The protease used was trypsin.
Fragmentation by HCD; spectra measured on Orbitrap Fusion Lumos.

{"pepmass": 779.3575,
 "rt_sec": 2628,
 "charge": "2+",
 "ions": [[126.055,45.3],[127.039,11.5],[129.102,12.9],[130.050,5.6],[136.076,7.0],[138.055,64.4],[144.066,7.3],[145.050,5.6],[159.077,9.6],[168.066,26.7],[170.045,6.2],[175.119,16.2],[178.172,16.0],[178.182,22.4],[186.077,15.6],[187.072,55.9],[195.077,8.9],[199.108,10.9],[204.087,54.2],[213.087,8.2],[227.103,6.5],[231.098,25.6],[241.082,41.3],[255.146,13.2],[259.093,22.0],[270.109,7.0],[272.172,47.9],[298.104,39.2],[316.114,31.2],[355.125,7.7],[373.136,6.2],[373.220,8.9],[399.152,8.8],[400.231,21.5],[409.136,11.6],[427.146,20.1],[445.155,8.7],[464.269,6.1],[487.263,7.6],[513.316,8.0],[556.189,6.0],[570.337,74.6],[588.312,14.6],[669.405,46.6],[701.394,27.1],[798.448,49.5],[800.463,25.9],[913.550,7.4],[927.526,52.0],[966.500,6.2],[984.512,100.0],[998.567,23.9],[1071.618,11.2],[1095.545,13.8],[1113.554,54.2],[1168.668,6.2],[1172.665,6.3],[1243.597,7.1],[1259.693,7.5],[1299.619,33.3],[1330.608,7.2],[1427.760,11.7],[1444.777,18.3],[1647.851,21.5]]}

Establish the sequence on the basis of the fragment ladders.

The precursor at m/z 779.3575 with charge 2+ has a neutral mass of 1556.700 Da.

y series, C-terminal end first, starting from the mass of water plus a proton (19.018):
y1 175.119: +156.101 = R
y2 272.172: +97.053 = P
y3 400.231: +128.059 = Q
y4 513.316: +113.085 = L/I
y5 570.337: +57.021 = G
y6 669.405: +99.068 = V
y7 798.448: +129.043 = E
y 984.512: +186.064 = a mass that would fit W, or A + D, or E + G
y 1113.554: +129.042 = E
y 1299.619: +186.065 = a mass that would fit W, or A + D, or E + G
MH+ - last y ion: 258.09 = tentatively E + E

b ladder from the N-terminus, baseline proton = 1.007:
b2 259.093: +258.086 = tentatively E + E
b3 316.114: +57.021 = G
b4 445.155: +129.041 = E

The steps fix [gap 258.086]GEE[gap 186.064]EVGLQPR, where a mass stands for residues that they leave open. Each L may be isoleucine.

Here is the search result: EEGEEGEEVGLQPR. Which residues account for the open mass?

258.086: EE, 258.085 by calculation
186.064: GE, 186.064 by calculation
Its calculated mass is 1556.695 Da, and the precursor gives 1556.700.

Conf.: 0.99
Interpreted peaks: 159.077: int EG-CO, 175.119: y1, 187.072: int EG, 231.098: a2, 241.082: b2-H2O, 255.146: y2-NH3, 259.093: b2, 272.172: y2, 298.104: b3-H2O, 316.114: b3, 373.136: int GEEG, 400.231: y3, 427.146: b4-H2O, 445.155: b4, 513.316: y4, 556.189: b5-H2O, 570.337: y5, 669.405: y6, 798.448: y7, 966.500: y9-H2O, 984.512: y9, 1095.545: y10-H2O, 1113.554: y10, 1299.619: y12